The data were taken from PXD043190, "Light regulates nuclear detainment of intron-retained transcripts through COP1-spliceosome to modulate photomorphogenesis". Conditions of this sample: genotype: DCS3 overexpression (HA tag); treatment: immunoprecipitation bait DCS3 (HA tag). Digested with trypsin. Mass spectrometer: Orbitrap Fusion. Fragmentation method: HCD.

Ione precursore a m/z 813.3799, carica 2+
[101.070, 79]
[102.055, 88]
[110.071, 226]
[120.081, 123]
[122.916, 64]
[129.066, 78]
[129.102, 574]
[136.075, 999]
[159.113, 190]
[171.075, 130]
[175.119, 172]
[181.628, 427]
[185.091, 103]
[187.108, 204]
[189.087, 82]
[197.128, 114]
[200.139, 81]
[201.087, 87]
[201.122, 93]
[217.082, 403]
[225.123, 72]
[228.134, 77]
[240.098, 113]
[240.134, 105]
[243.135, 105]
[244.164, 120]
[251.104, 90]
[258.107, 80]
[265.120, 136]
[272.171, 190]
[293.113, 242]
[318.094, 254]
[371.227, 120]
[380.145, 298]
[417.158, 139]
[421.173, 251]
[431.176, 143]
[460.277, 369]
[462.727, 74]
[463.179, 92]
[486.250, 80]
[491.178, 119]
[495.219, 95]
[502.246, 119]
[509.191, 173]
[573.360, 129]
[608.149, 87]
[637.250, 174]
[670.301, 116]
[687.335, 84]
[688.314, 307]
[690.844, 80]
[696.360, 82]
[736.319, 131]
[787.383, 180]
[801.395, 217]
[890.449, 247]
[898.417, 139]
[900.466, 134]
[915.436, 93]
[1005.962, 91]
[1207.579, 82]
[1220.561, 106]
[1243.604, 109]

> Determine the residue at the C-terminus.
Alanine, written A.

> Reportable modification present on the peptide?
Negative.

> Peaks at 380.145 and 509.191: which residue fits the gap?
The gap comes to 129.046. The residue that fits is glutamate (E), residue mass 129.043.

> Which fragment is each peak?
y4 460.277
y5 +I 573.360
y8 +SDD 890.449
b2 +TD 217.082
b3 +Y 380.145
b4 +E 509.191
b5 +Q 637.250
b6 +V 736.319
y9-H2O²⁺ 486.250
b4-H2O 491.178
a2 189.087
int(SDD) 318.094
int(IKE) 371.227
int(YEQ) 421.173
int(SDDI) 431.176
immonium Q 101.070
immonium E 102.055
immonium Y 136.075

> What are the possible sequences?
TDYEQVSDDIKELA - almost certain, 99%

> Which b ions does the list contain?
b2, b3, b4, b5 and b6.

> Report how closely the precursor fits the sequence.
Calculated m/z: 813.3807; error: -1.0 ppm.